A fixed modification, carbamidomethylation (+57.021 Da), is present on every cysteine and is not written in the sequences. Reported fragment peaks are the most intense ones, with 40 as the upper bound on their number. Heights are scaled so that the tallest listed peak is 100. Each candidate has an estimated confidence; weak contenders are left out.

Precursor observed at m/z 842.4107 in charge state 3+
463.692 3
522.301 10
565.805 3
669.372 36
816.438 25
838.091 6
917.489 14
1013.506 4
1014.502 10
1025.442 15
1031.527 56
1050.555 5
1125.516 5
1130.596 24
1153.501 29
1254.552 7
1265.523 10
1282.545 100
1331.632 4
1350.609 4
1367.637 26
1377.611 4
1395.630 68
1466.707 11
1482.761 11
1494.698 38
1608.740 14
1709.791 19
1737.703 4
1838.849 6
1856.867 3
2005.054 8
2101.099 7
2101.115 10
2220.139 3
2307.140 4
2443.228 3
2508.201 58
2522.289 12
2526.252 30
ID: AM(+15.99)AQQHEGGVQELVNTFFSFLR - 95%
Calculated monoisotopic mass: 2524.2169 Da
Mass error: -2.6 ppm
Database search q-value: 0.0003
Protein match: Nuclear migration protein nudC (Nudc, O35685)
Organism: Mus musculus
Observed mass: 2524.210 Da
Specificity: one end was not made by the enzyme
Residues the ladder does not order: A1-M2, A3-G9, S19-R22
Peak labels:
463.692 3 b9++
522.301 10 y4+
565.805 3 y9++
669.372 36 y5+
816.438 25 y6+
838.091 6 unknown
917.489 14 y7+
1013.506 4 y8-H2O+
1014.502 10 y8-NH3+
1025.442 15 b10+
1031.527 56 y8+
1050.555 5 unknown
1125.516 5 unknown
1130.596 24 y9+
1153.501 29 b11+
1254.552 7 a12+
1265.523 10 b12-NH3+
1282.545 100 b12+
1331.632 4 b13-CH4SO+
1350.609 4 unknown
1367.637 26 a13+
1377.611 4 b13-H2O+
1395.630 68 b13+
1466.707 11 a14+
1482.761 11 y12-H2O+
1494.698 38 b14+
1608.740 14 b15+
1709.791 19 b16+
1737.703 4 unknown
1838.849 6 b17-H2O+
1856.867 3 b17+
2005.054 8 unknown
2101.099 7 unknown
2101.115 10 unknown
2220.139 3 unknown
2307.140 4 y20+
2443.228 3 unknown
2508.201 58 unknown
2522.289 12 unknown
2526.252 30 unknown

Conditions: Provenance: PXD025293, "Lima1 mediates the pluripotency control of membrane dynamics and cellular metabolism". Biological source: Mus musculus. Conditions of this sample: treatment: proximity-dependent biotinylation of Lima1 interactors; extract: anti-biotin antibody enrichment of biotinylated peptides. Digestion was done with trypsin. Source instrument: timsTOF Pro. Fragments with a clear isotope pattern were recalculated as singly charged ions.